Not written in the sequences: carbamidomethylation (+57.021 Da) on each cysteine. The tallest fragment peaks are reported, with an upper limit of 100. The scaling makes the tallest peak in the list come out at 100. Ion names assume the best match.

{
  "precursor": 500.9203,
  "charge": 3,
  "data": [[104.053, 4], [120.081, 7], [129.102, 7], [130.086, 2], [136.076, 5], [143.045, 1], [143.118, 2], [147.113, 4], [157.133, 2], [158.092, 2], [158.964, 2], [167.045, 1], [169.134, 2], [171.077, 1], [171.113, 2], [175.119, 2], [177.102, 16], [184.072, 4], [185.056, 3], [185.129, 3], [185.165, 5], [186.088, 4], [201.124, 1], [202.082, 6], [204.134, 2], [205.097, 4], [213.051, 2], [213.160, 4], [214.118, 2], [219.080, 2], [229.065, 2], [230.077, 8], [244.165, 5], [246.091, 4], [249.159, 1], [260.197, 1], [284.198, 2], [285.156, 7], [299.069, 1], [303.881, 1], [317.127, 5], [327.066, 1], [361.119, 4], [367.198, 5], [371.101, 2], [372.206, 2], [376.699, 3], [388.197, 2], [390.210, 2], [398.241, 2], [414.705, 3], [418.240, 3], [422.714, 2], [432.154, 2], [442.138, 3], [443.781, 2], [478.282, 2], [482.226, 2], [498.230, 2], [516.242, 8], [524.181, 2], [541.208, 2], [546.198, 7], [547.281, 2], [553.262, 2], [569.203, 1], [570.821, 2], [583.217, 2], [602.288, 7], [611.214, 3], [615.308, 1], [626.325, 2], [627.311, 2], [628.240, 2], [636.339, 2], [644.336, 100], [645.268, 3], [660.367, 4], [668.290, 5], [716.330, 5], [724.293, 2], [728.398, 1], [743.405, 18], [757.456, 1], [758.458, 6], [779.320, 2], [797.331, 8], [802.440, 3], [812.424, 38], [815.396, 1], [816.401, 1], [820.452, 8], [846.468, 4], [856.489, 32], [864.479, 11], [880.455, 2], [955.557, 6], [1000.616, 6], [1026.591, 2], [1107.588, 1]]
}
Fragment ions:
- imm(M), 104.053
- y1-H2O, 129.102
- y1-NH3, 130.086
- AV-CO internal, 143.118
- y1, 147.113
- NA-CO internal, 158.092
- AV internal, 171.113
- VL-CO internal, 185.165
- NA internal, 186.088
- a2, 202.082
- b2-NH3, 213.051
- VL internal, 213.160
- b2, 230.077
- MN internal, 246.091
- AVL internal, 284.198
- NAV internal, 285.156
- MNA internal, 317.127
- b3, 361.119
- y6^2, 372.206
- NAVL internal, 398.241
- y3, 418.240
- DMNA internal, 432.154
- y8^2, 478.282
- PERD internal, 498.230
- b5, 546.198
- y4, 547.281
- y10^2, 570.821
- y5-H2O, 626.325
- y5-NH3, 627.311
- b6-NH3, 628.240
- y11^2, 636.339
- y5, 644.336
- b6, 645.268
- y6, 743.405
- y7, 856.489
- y8, 955.557
- y9, 1026.591
Call: NDMNAVLVPERDK - very strong, 99%
Mods: none
Elemental formula: C62H105N19O22S
Monoisotopic mass: 1499.7402 Da
Precursor mass error: -0.8 ppm
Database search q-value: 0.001
Species: Nitrososphaera viennensis
Specificity: one end was not made by the enzyme
Order taken from the database: N1-D2, R11-D12

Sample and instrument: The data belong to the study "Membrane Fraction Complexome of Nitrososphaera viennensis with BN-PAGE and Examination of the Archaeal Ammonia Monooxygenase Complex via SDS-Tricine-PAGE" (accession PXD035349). Sample from Nitrososphaera viennensis EN76. Experimental condition: strain: EN76; material: membrane fraction; medium: freshwater medium with ammonium chloride and pyruvate; setting: continuous bioreactor culture; extract: n-dodecyl-beta-D-maltoside solubilised membrane proteins, gel bands. The proteins underwent trypsin digestion. Acquisition was done on Q Exactive HF. Fragments with a clear isotope pattern were recalculated as singly charged ions.